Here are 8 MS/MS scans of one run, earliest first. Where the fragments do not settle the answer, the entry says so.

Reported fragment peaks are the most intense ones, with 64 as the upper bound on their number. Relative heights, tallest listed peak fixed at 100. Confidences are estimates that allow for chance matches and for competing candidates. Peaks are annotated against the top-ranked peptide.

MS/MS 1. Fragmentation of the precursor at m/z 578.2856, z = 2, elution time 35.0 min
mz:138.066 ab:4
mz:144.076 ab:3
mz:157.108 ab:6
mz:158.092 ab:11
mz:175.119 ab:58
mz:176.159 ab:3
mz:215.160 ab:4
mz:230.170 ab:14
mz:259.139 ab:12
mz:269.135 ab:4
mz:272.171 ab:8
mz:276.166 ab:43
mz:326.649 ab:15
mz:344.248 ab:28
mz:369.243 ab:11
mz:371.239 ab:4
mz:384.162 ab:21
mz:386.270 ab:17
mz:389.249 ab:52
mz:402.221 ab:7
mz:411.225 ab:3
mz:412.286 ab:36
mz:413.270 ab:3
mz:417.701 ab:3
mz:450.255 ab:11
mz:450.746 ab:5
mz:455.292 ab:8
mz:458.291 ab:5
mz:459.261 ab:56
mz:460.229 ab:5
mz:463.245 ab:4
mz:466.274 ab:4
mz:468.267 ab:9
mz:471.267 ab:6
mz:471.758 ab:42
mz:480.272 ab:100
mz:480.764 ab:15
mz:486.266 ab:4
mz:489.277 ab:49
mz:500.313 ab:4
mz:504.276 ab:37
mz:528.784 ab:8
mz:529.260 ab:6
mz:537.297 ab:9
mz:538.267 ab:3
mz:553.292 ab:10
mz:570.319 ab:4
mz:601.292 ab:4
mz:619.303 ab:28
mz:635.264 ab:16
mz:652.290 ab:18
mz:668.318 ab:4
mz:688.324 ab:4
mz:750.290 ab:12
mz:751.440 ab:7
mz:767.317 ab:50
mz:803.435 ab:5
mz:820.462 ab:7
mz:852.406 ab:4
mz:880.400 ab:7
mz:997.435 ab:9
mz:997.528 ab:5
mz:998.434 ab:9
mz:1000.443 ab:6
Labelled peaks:
y1-H2O+ 157.108
y1-NH3+ 158.092
y1+ 175.119
tag ion 230.170
y2-NH3+ 259.139
y2+ 276.166
y3-H2O+ 371.239
b4++ 384.162
b1+ 386.270
y3+ 389.249
y4-H2O+ 486.266
y4+ 504.276
y5-H2O+ 601.292
y5+ 619.303
b3-NH3+ 635.264
b3+ 652.290
b4-NH3+ 750.290
b4+ 767.317
a5+ 852.406
b5+ 880.400
Peptide: (+229.16)-RC(+47.98)DDLTR
Confidence: 0.90
Modifications: a TMT 6/10/11-plex tag on the N-terminus and trioxidation on C2
Chemical formula: C41[13C]4H79N14[15N]O18S
Precursor mass error: +1.2 ppm
From protein: Probable ATP-dependent RNA helicase DDX17 (DDX17, Q92841)

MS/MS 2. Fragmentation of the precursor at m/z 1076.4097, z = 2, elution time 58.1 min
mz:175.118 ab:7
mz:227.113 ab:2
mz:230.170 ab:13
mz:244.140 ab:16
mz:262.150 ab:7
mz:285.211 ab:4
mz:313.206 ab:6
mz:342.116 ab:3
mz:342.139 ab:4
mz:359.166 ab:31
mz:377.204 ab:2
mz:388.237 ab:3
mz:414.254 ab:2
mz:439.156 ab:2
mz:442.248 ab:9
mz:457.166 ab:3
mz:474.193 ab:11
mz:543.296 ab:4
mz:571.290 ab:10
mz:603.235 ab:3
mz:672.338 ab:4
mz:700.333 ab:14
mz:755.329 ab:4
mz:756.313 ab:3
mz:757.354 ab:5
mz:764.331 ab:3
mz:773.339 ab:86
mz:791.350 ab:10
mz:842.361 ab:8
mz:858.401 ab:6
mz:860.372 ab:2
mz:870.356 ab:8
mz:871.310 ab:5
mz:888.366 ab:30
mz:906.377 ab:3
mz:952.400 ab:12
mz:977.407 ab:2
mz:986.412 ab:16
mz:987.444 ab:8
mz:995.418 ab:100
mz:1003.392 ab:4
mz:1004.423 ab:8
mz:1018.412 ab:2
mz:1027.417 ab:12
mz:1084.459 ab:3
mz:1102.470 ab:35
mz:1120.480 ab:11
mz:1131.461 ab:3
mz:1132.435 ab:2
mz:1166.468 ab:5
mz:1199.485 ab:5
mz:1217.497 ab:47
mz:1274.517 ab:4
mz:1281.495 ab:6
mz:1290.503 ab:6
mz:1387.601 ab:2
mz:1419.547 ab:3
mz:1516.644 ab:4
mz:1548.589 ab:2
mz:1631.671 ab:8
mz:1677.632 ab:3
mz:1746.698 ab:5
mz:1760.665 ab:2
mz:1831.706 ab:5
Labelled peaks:
y1+ 175.118
tag ion 230.170
y2-H3PO4+ 244.140
y2+ 342.116
y3-H3PO4+ 359.166
b1+ 377.204
b2-CH4SO+ 442.248
y4-H3PO4+ 474.193
b3-CH4SO+ 571.290
y5-H3PO4+ 603.235
b4-CH4SO+ 700.333
b5-CH4SO+ 757.354
b4+ 764.331
y7-H3PO4+ 773.339
b6-CH4SO+ 858.401
y7+ 871.310
y8-H3PO4+ 888.366
b7-CH4SO+ 987.444
y9-H3PO4+ 1003.392
prec-H3PO4++ 1027.417
b8-CH4SO+ 1102.470
y10-H3PO4+ 1132.435
b8+ 1166.468
b9-CH4SO+ 1217.497
b10-CH4SO+ 1274.517
b9+ 1281.495
y12-H3PO4+ 1290.503
b11-CH4SO+ 1387.601
y13-H3PO4+ 1419.547
b12-CH4SO+ 1516.644
y14-H3PO4+ 1548.589
b13-CH4SO+ 1631.671
b14-CH4SO+ 1746.698
Peptide: (+229.16)-M(+15.99)EEEGTEDN(+0.98)GLEDDS(+79.97)R
Confidence: 0.90
Modifications: a TMT 6/10/11-plex tag on the N-terminus, oxidation on M1, deamidation on N9 and phosphorylation on S15
Chemical formula: C77[13C]4H128N20[15N]O43PS
Precursor mass error: +0.5 ppm
From protein: Scaffold attachment factor B2 (SAFB2, Q14151)

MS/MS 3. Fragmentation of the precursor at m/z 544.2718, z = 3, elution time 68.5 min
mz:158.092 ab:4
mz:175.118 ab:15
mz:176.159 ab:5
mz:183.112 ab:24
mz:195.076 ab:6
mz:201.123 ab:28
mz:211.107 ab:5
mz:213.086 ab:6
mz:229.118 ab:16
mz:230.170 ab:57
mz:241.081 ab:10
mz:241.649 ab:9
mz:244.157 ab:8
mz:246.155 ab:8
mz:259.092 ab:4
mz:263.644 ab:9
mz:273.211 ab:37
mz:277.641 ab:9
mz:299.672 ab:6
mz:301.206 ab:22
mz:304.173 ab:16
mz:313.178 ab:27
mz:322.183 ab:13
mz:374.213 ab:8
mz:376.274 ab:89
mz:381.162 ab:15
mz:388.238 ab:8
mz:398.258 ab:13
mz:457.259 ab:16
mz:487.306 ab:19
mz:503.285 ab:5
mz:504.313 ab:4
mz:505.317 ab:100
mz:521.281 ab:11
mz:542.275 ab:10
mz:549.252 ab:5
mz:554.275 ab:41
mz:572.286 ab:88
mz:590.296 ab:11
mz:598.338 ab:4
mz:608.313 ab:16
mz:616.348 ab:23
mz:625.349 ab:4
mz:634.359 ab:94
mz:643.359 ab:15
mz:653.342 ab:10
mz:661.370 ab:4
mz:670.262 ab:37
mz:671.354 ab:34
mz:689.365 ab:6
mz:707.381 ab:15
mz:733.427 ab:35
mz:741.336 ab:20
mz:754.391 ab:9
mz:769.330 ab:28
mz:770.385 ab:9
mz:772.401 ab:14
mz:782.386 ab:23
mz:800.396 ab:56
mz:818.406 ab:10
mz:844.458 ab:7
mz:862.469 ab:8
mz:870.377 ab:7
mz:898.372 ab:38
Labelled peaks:
internal VE-CO 201.123
internal VE-H2O 211.107
internal VE 229.118
tag ion 230.170
internal EE-H2O 241.081
y2-H2O++ 244.157
internal EE 259.092
a1+ 273.211
b1+ 301.206
y1+ 376.274
b2+ 388.238
b3-H3PO4+ 457.259
y2-H2O+ 487.306
y2+ 505.317
b4-H3PO4+ 572.286
y3-H2O+ 616.348
y3+ 634.359
b4+ 670.262
b5-H3PO4+ 671.354
y4+ 733.427
a5+ 741.336
b5+ 769.330
b6-H3PO4+ 800.396
y5-H2O+ 844.458
y5+ 862.469
a6+ 870.377
b6+ 898.372
Peptide: (+229.16)-ASS(+79.97)DVEVEEK(+229.16)
Confidence: 0.95
Modifications: a TMT 6/10/11-plex tag on the N-terminus, phosphorylation on S3 and a TMT 6/10/11-plex tag on K10
Chemical formula: C60[13C]8H114N13[15N]2O28P
Precursor mass error: +1.9 ppm
From protein: PC4 and SFRS1-interacting protein (PSIP1, O75475)

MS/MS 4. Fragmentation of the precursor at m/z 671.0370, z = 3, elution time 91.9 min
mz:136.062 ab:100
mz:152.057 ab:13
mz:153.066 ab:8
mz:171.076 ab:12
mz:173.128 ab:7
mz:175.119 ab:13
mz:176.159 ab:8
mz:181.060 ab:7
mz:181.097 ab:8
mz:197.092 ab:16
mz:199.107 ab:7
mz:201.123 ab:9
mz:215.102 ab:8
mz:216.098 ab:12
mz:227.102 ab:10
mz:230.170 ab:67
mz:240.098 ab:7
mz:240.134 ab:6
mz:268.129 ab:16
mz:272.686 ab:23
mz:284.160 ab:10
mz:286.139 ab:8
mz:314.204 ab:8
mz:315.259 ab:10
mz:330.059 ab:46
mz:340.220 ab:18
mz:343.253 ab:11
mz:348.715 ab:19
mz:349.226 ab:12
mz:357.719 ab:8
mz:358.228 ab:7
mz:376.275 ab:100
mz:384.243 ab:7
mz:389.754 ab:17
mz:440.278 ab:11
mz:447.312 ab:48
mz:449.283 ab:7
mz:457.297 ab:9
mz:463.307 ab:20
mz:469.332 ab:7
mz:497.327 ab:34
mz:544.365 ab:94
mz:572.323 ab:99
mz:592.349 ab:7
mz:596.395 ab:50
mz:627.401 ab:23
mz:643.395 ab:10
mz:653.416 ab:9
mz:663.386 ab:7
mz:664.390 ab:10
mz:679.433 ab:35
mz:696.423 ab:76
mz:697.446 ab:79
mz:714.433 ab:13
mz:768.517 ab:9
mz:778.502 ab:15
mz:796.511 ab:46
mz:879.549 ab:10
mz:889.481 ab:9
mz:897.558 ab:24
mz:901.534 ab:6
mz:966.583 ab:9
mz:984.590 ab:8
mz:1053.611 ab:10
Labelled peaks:
internal VT-CO 173.128
internal VT 201.123
internal SQ 216.098
tag ion 230.170
y3++ 272.686
y4-H3PO4++ 314.204
y5-H3PO4++ 357.719
y1+ 376.275
b2+ 384.243
y2+ 447.312
a3+ 469.332
b3+ 497.327
y3+ 544.365
b4+ 596.395
y4-H3PO4+ 627.401
b5-H2O+ 679.433
b5+ 697.446
y5-H3PO4+ 714.433
a6+ 768.517
b6-H2O+ 778.502
b6+ 796.511
b7-H2O+ 879.549
b7+ 897.558
b8-H2O+ 966.583
b8+ 984.590
b9-H2O+ 1053.611
Peptide: (+229.16)-PGLVTVTSSQST(+79.97)PAK(+229.16)
Confidence: 0.95
Modifications: a TMT 6/10/11-plex tag on the N-terminus, phosphorylation on T12 and a TMT 6/10/11-plex tag on K15
Chemical formula: C79[13C]8H150N19[15N]2O30P
Precursor mass error: +4.3 ppm
From protein: Denticleless protein homolog (DTL, Q9NZJ0)

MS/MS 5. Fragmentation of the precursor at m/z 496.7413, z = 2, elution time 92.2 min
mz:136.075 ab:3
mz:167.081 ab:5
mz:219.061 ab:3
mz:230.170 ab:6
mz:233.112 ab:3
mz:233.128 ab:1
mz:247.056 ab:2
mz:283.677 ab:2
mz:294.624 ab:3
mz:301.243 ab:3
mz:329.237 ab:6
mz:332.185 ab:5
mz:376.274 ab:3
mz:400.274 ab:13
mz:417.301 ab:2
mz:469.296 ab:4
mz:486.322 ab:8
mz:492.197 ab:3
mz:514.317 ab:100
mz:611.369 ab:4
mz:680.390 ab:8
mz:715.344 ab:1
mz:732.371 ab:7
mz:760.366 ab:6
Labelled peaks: none made
Peptide: none found

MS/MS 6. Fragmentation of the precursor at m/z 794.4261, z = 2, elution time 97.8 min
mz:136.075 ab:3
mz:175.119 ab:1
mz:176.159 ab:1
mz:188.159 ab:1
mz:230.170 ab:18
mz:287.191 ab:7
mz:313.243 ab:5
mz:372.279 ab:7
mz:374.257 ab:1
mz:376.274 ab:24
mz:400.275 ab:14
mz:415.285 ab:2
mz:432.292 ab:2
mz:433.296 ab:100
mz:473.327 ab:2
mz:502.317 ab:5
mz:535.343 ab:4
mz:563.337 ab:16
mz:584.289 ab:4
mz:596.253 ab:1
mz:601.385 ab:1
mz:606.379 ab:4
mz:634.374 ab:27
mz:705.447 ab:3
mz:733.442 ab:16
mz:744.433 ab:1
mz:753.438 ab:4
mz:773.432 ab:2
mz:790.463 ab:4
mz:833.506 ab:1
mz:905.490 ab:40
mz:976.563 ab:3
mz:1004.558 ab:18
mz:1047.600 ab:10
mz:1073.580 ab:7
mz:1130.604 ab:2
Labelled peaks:
imm(Y) 136.075
tag ion 230.170
b1+ 287.191
a2+ 372.279
y1+ 376.274
b2+ 400.275
y2-H2O+ 415.285
y2+ 433.296
a3+ 535.343
b3+ 563.337
y3+ 584.289
a4+ 606.379
b4+ 634.374
a5+ 705.447
b5+ 733.442
b6+ 790.463
b7+ 905.490
a8+ 976.563
b8+ 1004.558
Peptide: (+229.16)-GIYAVGDVC(+47.98)GK(+229.16)
Confidence: 0.90
Modifications: a TMT 6/10/11-plex tag on the N-terminus, trioxidation on C9 and a TMT 6/10/11-plex tag on K11
Chemical formula: C63[13C]8H116N14[15N]2O22S
Precursor mass error: -0.2 ppm
From protein: Glutathione reductase, mitochondrial (GSR, P00390)

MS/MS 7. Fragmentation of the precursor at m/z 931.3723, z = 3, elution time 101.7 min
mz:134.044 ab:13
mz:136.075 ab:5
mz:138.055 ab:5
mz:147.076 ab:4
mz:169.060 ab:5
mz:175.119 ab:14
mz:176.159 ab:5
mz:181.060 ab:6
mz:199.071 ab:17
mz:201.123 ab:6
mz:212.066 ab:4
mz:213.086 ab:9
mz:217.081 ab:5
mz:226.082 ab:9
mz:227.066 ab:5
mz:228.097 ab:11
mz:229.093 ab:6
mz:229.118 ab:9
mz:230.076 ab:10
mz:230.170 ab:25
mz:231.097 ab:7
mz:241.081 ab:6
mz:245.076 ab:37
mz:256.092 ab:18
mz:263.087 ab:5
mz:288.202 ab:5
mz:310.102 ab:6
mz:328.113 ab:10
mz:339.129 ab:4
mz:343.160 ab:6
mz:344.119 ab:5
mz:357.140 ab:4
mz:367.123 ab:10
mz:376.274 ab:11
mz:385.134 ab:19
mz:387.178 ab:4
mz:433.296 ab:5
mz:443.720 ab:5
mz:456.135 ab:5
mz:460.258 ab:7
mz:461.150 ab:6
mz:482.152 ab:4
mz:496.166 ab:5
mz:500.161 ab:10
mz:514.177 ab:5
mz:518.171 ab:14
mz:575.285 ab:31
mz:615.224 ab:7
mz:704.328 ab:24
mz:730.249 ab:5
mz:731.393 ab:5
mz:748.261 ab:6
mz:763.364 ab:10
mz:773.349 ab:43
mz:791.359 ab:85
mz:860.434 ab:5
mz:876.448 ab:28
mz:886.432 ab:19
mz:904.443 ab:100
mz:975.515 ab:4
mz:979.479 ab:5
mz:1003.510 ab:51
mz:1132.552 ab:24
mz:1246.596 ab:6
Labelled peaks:
y1+ 134.044
internal ES-H2O 199.071
internal SL 201.123
internal ET-H2O 213.086
internal ES 217.081
internal NN 229.093
internal VE 229.118
internal ND 230.076
tag ion 230.170
internal ET 231.097
y2-H2O+ 245.076
y2+ 263.087
internal VEN 343.160
internal NND 344.119
b2+ 460.258
y4-H3PO4+ 461.150
y5-H3PO4+ 518.171
b3+ 575.285
b4+ 704.328
y7-H3PO4+ 748.261
a5+ 763.364
b5-H2O+ 773.349
b5+ 791.359
a6+ 876.448
b6-H2O+ 886.432
b6+ 904.443
a7+ 975.515
b7+ 1003.510
b8+ 1132.552
b9+ 1246.596
Peptide: (+229.16)-TEDESLVENNDNIDETEGS(+79.97)EED
Confidence: 0.95
Modifications: a TMT 6/10/11-plex tag on the N-terminus and phosphorylation on S19
Chemical formula: C104[13C]4H168N26[15N]O57P
Precursor mass error: +1.1 ppm
From protein: Isoform 2 of Nuclear autoantigenic sperm protein (NASP, P49321-2)

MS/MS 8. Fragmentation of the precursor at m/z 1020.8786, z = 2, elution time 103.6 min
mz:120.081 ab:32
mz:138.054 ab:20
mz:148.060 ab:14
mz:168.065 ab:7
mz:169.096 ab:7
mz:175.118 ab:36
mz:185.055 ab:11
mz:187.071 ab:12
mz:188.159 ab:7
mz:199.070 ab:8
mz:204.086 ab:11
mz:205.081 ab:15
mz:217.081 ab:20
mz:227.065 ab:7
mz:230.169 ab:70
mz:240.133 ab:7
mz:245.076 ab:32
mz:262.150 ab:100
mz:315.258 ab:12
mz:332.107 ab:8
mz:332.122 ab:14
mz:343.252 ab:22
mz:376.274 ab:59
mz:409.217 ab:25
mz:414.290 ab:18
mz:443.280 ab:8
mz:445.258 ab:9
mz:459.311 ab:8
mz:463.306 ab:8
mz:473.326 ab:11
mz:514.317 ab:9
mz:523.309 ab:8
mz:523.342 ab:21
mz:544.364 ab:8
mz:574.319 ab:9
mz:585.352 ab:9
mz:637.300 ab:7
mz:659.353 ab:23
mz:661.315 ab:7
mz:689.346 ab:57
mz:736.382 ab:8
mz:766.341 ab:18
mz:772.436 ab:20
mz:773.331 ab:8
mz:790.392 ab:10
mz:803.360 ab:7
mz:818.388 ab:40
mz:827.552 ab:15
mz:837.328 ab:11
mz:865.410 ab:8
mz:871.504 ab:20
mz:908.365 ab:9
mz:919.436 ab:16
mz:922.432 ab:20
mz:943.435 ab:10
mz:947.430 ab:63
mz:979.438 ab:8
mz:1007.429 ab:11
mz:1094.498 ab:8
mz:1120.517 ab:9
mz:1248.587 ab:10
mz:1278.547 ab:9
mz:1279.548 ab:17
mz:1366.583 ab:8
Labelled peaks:
imm(F) 120.081
y1+ 148.060
y2-H2O+ 187.071
y2+ 205.081
tag ion 230.169
a1+ 315.258
internal DSE 332.107
b1+ 343.252
b2+ 414.290
b3+ 574.319
b4+ 689.346
a5+ 790.392
b5+ 818.388
a6+ 919.436
b6+ 947.430
b7+ 1094.498
b9-H3PO4+ 1278.547
Peptide: (+229.16)-IAC(+57.02)DEEFS(+79.97)DSEDEGE
Confidence: 0.65
Other candidates: (+229.16)-IAC(+57.02)DEEFSDS(+79.97)EDEGE (confidence 0.35)
The peaks do not settle the modification site.
From protein: Histone deacetylase 2 (HDAC2, Q92769)

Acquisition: Species: Homo sapiens. The study compares the proteome and phosphoproteome of the K562 chronic myeloid leukemia cell line with an imatinib-resistant derivative (ImR), cultured with or without imatinib, to find mediators of tyrosine kinase inhibitor resistance. Further TMT plexes compare ImR cells with LIN28A shRNA knockdown against scrambled control, and K562 cells overexpressing LIN28A against empty vector. Each run is a high-pH fraction of one multiplexed TMT-11plex pool, so conditions are mixed within each run. The sample: material: cells; medium: IMDM with GlutaMAX and 10% fetal bovine serum; extract: pSer/pThr phosphopeptides (Ti4+-IMAC). Proteolysis: trypsin. Instrument = Q Exactive Plus; fragmentation = HCD.